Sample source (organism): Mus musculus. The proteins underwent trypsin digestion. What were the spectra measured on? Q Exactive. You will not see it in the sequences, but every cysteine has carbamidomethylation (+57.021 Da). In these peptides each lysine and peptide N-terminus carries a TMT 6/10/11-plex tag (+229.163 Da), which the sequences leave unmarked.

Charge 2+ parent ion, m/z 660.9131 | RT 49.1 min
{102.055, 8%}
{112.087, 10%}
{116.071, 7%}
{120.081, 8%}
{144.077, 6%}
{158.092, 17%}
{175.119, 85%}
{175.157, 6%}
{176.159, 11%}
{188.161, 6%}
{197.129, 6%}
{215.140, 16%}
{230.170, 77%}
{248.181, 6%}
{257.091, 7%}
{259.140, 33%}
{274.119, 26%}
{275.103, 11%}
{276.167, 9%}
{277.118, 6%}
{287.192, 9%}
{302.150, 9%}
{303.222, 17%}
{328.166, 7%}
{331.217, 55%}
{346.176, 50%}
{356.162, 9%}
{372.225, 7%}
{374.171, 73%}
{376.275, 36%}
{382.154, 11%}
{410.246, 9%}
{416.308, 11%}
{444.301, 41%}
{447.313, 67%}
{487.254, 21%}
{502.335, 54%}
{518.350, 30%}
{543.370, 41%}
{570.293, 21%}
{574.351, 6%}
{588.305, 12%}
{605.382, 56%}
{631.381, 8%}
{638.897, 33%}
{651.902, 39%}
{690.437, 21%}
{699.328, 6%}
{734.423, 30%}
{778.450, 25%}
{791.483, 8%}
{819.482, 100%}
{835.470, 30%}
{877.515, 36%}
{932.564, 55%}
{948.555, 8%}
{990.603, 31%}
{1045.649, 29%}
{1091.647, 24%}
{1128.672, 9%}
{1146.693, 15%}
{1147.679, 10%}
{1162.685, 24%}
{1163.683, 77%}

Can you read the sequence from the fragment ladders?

At charge 2+, a precursor m/z of 660.9131 gives a neutral mass of 1319.812 Da.

Take water plus a proton (19.018) as the start and read the y series from the C-terminus:
y1 175.119: +156.101 = R
y2 276.167: +101.048 = T
y4 502.335: +226.168 = maybe L/I + L/I
y5 631.381: +129.046 = E
y6 778.450: +147.069 = F
y7 877.515: +99.065 = V
y8 990.603: +113.088 = L/I
From the last y ion to the whole peptide (MH+): 330.22 = T with the terminal +229.16

With a proton (1.007) as the starting point, the b ladder from the N-terminus reads:
b1 331.217: +330.210 = T with the terminal +229.16
b2 444.301: +113.084 = L/I
b3 543.370: +99.069 = V
b4 690.437: +147.067 = F
b5 819.482: +129.045 = E
b6 932.564: +113.082 = L/I
b7 1045.649: +113.085 = L/I
b8 1146.693: +101.044 = T
Last b -> MH+ - H2O (whole peptide): 156.12 = R

The peptide matched here is TIVFELLTR; its mass is calculated as 1319.802 Da. Caveat: nothing in these steps tells L from I.

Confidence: fairly high
Ions assigned: 175.119 -> y1, 276.167 -> y2, 502.335 -> y4, 631.381 -> y5, 778.450 -> y6, 877.515 -> y7, 990.603 -> y8, 331.217 -> b1, 444.301 -> b2, 543.370 -> b3, 690.437 -> b4, 819.482 -> b5, 932.564 -> b6, 1045.649 -> b7, 1146.693 -> b8, 158.092 -> y1-NH3, 259.140 -> y2-NH3, 372.225 -> y3-NH3, 303.222 -> a1, 416.308 -> a2, 791.483 -> a5, 651.902 -> parent-H2O 2+, 197.129 -> LT-H2O internal, 215.140 -> LT internal, 277.118 -> FE internal, 102.055 -> imm(E), 112.087 -> imm(R-NH3), 120.081 -> imm(F), 230.170 -> tag ion